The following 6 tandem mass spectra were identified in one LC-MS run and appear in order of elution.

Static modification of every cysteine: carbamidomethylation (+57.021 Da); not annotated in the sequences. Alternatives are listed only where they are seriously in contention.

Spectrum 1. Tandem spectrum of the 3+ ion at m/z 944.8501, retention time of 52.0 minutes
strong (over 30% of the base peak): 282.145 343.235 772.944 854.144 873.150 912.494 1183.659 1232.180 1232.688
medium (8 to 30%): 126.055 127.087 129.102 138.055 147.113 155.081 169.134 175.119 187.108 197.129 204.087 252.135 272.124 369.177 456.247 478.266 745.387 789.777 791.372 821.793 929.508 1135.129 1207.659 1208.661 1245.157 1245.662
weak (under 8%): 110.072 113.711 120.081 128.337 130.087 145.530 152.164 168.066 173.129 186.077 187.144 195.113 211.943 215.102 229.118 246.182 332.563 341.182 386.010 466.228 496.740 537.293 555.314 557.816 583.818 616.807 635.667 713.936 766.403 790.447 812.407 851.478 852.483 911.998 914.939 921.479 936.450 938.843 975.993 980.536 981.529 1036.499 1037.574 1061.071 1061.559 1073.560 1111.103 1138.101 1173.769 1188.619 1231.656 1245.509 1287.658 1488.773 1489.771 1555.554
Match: DVGPPPPVSKPSEPRPSPEPQISIPVK via the M+1 peak (confidence 0.90)
Modifications: none
Molecular formula: C128H207N33O39
Protein's organism: Homo sapiens
Annotation:
ion	m/z
y1	147.113
y2	246.182
y3	343.235
y14++	772.944
y17++	929.508
y21++	1135.129
y22++	1183.659
y23++	1232.180
y24+++	854.144
y25+++	873.150
b2	215.102
b3	272.124
b4	369.177
b5	466.228
b13	1287.658
b19++	975.993
b23++	1188.619
b24++	1245.157
y1-H2O	129.102
y1-NH3	130.087
a2	187.108
a4	341.182
precursor-NH3+++	938.843
GPP internal	252.135
PSP internal	282.145
PPPVS internal	478.266
y23++ iso1	1232.688
b24++ iso1	1245.662

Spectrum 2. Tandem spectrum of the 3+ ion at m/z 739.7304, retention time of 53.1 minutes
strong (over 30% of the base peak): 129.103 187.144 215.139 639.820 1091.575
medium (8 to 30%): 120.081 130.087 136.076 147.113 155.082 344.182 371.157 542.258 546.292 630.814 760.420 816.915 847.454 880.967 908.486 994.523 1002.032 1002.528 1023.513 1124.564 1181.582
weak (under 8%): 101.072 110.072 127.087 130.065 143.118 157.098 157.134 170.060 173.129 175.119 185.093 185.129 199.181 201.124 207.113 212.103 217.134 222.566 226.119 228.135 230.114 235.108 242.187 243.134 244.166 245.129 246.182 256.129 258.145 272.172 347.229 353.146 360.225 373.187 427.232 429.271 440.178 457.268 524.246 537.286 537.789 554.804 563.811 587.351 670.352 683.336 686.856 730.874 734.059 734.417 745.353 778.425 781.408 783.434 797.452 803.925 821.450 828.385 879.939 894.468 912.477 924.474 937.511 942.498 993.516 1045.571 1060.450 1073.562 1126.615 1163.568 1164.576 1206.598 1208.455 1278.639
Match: TIEIKPSNKDPFSGENITVK (confidence 0.99)
Modifications: none
Molecular formula: C98H161N25O33
Error: +0.2 ppm
Protein's organism: Homo sapiens
Annotation:
ion	m/z
y1	147.113
y2	246.182
y3	347.229
y7	760.420
y8	847.454
y9	994.523
y10	1091.575
y10++	546.292
y11	1206.598
y15++	816.915
y16++	880.967
y17++	937.511
y18++	1002.032
b2	215.139
b3	344.182
b4	457.268
b10	1126.615
b10++	563.811
y1-H2O	129.103
y1-NH3	130.087
y10-H2O	1073.562
y10-H2O++	537.286
y18-NH3++	993.516
b10-H2O++	554.804
a2	187.144
a4	429.271
precursor-NH3+++	734.059
PS-CO internal	157.098
TV-CO internal	173.129
PS internal	185.093
TV internal	201.124
FS-CO internal	207.113
PF-CO internal	217.134
NI internal	228.135
FS internal	235.108
IK internal	242.187
IE internal	243.134
PF internal	245.129
KPSN internal	427.232
PSNKD internal	542.258
F immonium	120.081
y10-H2O++ iso1	537.789
y18++ iso1	1002.528

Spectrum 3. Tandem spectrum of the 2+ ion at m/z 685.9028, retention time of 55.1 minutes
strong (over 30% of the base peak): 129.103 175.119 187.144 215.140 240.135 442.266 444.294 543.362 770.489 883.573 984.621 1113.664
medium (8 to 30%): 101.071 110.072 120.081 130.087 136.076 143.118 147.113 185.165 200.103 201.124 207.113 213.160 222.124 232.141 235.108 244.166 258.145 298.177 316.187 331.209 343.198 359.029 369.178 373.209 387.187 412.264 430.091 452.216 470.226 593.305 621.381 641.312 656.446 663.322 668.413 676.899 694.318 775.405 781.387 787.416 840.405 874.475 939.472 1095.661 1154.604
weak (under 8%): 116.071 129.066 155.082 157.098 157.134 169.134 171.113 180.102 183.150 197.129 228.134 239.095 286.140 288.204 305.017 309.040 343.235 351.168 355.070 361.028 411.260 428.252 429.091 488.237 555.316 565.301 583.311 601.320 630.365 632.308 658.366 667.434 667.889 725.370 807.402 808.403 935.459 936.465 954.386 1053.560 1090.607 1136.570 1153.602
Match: EKETLNIVLVGR (confidence 0.99)
Modifications: none
Molecular formula: C60H107N17O19
Error: -1.4 ppm
Protein's organism: Homo sapiens
Annotation:
ion	m/z
y1	175.119
y2	232.141
y3	331.209
y4	444.294
y5	543.362
y6	656.446
y7	770.489
y8	883.573
y9	984.621
y10	1113.664
y11++	621.381
b2	258.145
b3	387.187
b4	488.237
b5	601.320
y10-H2O	1095.661
b2-H2O	240.135
b3-H2O	369.178
b4-H2O	470.226
b5-H2O	583.311
precursor-H2O++	676.899
VG-CO internal	129.103
VG internal	157.098
IV-CO internal	185.165
TL-CO internal	187.144
TL-H2O internal	197.129
IV internal	213.160
TL internal	215.140
LN internal	228.134
TLNI internal	442.266

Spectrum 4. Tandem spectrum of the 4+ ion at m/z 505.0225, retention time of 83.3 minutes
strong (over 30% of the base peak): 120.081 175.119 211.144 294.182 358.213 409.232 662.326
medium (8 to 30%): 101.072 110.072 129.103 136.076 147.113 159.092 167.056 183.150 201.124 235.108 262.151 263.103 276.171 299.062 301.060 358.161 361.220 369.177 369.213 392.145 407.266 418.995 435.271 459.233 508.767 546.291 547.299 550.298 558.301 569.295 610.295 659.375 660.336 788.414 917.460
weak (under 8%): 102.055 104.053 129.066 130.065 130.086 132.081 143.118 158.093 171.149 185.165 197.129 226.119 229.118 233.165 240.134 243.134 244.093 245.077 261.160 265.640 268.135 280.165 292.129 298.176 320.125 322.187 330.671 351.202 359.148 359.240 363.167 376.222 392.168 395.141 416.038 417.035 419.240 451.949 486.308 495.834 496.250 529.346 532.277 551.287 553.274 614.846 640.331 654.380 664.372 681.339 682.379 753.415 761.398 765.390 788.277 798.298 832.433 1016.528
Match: GAPISAYQIVVEELHPHR via the M+1 peak (confidence 0.90)
Modifications: none
Molecular formula: C91H142N26O26
Protein's organism: Homo sapiens
Annotation:
ion	m/z
y1	175.119
y3	409.232
y4	546.291
y5	659.375
y6	788.414
y7	917.460
y7++	459.233
y8	1016.528
y8++	508.767
y9++	558.301
y10++	614.846
b2	129.066
b3	226.119
b7	660.336
y1-NH3	158.093
a2	101.072
PIS-H2O internal	280.165
PIS internal	298.176
VEE internal	358.161
AYQ internal	363.167
APIS internal	369.213
PISAY internal	532.277
E immonium	102.055
H immonium	110.072
Y immonium	136.076
y4 iso1	547.299

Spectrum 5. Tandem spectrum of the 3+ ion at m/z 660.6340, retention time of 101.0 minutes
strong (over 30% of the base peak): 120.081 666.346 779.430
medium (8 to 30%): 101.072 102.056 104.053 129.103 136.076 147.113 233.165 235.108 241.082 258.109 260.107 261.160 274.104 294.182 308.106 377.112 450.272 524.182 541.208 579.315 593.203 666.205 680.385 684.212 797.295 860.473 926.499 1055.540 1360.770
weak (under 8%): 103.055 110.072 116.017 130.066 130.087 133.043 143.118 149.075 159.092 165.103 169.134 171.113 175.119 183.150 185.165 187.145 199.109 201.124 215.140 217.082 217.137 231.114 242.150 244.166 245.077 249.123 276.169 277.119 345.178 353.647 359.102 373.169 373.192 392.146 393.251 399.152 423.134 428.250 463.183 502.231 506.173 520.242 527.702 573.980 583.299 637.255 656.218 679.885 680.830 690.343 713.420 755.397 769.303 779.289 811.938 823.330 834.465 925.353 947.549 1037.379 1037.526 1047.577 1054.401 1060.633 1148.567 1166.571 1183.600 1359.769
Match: FCDTCLQEFLSEGVFK (confidence 0.99)
Modifications: only the fixed ones
Molecular formula: C88H130N20O28S2
Error: -0.2 ppm
Protein's organism: Homo sapiens
Annotation:
ion	m/z
y1	147.113
y2	294.182
y3	393.251
y4	450.272
y5	579.315
y6	666.346
y7	779.430
y8	926.499
y9	1055.540
y10	1183.600
b2	308.106
b3	423.134
b4	524.182
b5	684.212
b6	797.295
b7	925.353
b8	1054.401
y1-H2O	129.103
y1-NH3	130.087
y2-H2O	276.169
y9-H2O	1037.526
y10-NH3	1166.571
y10-H2O++	583.299
b4-H2O	506.173
b5-H2O	666.205
b6-H2O	779.289
b8-NH3	1037.379
a5	656.218
a6	769.303
LS internal	201.124
DT internal	217.082
FL-CO internal	233.165
LQ internal	242.150
EF-CO internal	249.123
QE internal	258.109
FL internal	261.160
SEG internal	274.104
EF internal	277.119
CDT-H2O internal	359.102
CDT internal	377.112
Q immonium	101.072
E immonium	102.056
F immonium	120.081
C(cam) immonium	133.043

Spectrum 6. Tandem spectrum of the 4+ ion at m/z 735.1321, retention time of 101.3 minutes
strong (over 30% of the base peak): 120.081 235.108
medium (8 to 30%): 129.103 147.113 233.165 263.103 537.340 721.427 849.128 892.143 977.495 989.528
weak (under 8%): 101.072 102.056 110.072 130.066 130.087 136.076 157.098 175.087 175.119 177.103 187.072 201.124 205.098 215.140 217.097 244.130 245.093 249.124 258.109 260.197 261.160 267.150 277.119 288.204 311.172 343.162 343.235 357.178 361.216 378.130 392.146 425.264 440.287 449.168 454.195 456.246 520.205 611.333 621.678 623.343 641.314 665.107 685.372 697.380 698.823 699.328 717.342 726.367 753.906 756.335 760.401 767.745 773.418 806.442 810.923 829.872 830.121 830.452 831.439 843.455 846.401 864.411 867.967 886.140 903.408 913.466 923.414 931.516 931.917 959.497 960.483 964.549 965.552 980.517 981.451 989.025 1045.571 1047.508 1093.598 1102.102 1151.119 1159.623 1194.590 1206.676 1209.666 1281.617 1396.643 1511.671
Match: DFEGAVDLLDKLNHYLEDKPSPPPVK via the M+1 peak (confidence 0.90)
Modifications: none
Molecular formula: C134H206N32O42
Protein's organism: Homo sapiens
Annotation:
ion	m/z
y1	147.113
y3	343.235
y4	440.287
y5	537.340
y7	721.427
y7++	361.216
y8++	425.264
y9	964.549
y10	1093.598
y11	1206.676
y12++	685.372
y13++	753.906
y14++	810.923
y16++	931.516
y17++	989.025
y18++	1045.571
y18+++	697.380
y19++	1102.102
y20++	1159.623
y20+++	773.418
y21+++	806.442
y22+++	830.121
y23+++	849.128
y24+++	892.143
b2	263.103
b3	392.146
b4	449.168
b5	520.205
y1-H2O	129.103
y1-NH3	130.087
y17-NH3++	980.517
y20-NH3++	1151.119
b2-H2O	245.093
b16-H2O++	913.466
a2	235.108
EG internal	187.072
DK internal	244.130
FE-CO internal	249.124
EGA internal	258.109
FE internal	277.119
GAVD internal	343.162
EGAV internal	357.178
E immonium	102.056
H immonium	110.072
F immonium	120.081
Y immonium	136.076
y22+++ iso1	830.452
y9 iso1	965.552
y17++ iso1	989.528

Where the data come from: The sample under study is from Homo sapiens. Experimental condition: material: kidney tissue; method: LC-MS/MS, Q Exactive HF. Digested with trypsin. Fragmentation = HCD.